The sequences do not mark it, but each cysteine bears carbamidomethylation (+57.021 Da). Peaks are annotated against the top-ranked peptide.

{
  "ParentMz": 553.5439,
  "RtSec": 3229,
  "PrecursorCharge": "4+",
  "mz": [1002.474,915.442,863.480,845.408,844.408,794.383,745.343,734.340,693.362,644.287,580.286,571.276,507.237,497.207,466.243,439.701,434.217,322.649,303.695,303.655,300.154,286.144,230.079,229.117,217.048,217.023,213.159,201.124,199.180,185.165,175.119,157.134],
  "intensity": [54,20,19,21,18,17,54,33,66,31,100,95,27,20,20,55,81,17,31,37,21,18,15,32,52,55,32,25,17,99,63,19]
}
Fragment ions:
- 175.119: y1
- 507.237: y4
- 644.287: y5
- 322.649: y5++
- 745.343: y6
- 844.408: y7
- 915.442: y8
- 1002.474: y9
- 213.159: b2
- 185.165: a2
- 300.154: int(LDA)
Peptide matches:
#1 VLLDAIGGKENVSAVTHCATR (confidence 90%)
Modified residues: only the fixed ones; Chemical formula: C93H159N29O31S; Calculated mass: 2210.1478 Da; Precursor error: -0.6 ppm; Matched intensity: 34%; Bonds covered: 8 of 20; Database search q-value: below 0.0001; Neutral mass: 2210.146 Da

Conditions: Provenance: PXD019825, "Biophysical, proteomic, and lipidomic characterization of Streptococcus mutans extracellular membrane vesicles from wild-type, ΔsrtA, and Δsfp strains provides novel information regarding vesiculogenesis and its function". This sample is of Streptococcus mutans serotype C origin. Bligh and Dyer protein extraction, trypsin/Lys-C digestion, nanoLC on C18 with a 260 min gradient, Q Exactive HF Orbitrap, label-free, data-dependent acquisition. Proteins were digested with trypsin. Note that the instrument was Q Exactive HF.